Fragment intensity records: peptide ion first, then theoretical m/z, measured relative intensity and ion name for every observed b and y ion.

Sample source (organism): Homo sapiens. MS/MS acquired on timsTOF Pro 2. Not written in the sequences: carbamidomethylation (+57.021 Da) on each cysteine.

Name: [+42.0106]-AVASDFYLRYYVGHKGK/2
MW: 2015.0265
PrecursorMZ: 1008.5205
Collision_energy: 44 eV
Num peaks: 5
332.229 848 y3
469.288 990 y4
526.310 452 y5
625.378 999 y6
1684.812 584 b14

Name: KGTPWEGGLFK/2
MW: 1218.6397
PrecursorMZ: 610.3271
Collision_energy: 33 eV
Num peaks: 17
287.171 343 b3
294.181 58 y2
384.224 202 b4
407.265 220 y3
464.287 129 y4
521.308 173 y5
570.303 152 b5
650.351 231 y6
699.346 406 b6
756.367 176 b7
813.389 205 b8
836.430 456 y7
926.473 273 b9
933.483 999 y8
1034.531 155 y9
1073.542 218 b10
1091.552 860 y10

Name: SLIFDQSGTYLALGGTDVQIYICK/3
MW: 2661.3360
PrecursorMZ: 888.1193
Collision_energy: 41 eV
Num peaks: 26
307.143 999 y2
314.207 784 b3
420.228 285 y3
461.276 85 b4
570.292 537 y9²⁺
576.303 159 b5
583.291 437 y4
598.803 348 y10²⁺
627.313 285 y11²⁺
683.855 307 y12²⁺
696.375 289 y5
704.361 370 b6
791.393 200 b7
824.433 255 y6
923.502 126 y7
936.482 659 y17²⁺
979.998 307 y18²⁺
1038.529 322 y8
1112.526 196 b10
1139.577 218 y9
1196.598 170 y10
1225.610 266 b11
1253.620 226 y11
1296.647 104 b12
1366.703 311 y12
1437.741 296 y13

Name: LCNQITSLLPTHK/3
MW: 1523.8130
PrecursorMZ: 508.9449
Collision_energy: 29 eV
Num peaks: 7
482.272 587 y4
516.224 741 b4
595.356 546 y5
708.440 700 y6
795.472 752 y7
817.387 999 b7
896.520 288 y8

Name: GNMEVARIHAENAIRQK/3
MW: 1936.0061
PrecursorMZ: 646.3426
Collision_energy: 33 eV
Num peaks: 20
303.112 766 b3
431.272 289 y3
432.155 573 b4
504.756 533 b9²⁺
531.223 340 b5
533.791 735 y9²⁺
540.274 467 b10²⁺
604.796 112 b11²⁺
668.384 274 y11²⁺
697.336 487 b13²⁺
703.902 593 y12²⁺
729.437 299 y6
753.437 548 y13²⁺
817.958 999 y14²⁺
858.479 360 y7
871.445 375 b8
883.478 355 y15²⁺
929.516 751 y8
1008.504 451 b9
1066.575 325 y9

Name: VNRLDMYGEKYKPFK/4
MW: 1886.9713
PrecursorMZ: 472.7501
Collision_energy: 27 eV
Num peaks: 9
299.669 398 b5²⁺
370.220 661 b3
391.234 358 y3
598.331 999 b5
729.371 756 b6
810.487 513 y6
837.937 290 y13²⁺
892.435 682 b7
996.551 567 y8

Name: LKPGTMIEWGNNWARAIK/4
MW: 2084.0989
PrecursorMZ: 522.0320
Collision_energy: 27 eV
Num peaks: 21
242.186 912 b2
331.234 441 y3
429.751 616 y7²⁺
486.772 976 y8²⁺
487.335 465 y4
515.283 372 y9²⁺
558.372 389 y5
608.323 999 y10²⁺
628.349 697 b6
671.335 407 b12²⁺
672.844 929 y11²⁺
729.386 412 y12²⁺
741.433 575 b7
744.452 349 y6
794.906 581 y13²⁺
858.494 273 y7
870.475 633 b8
972.537 343 y8
986.515 500 y17²⁺
1029.559 662 y9
1215.638 215 y10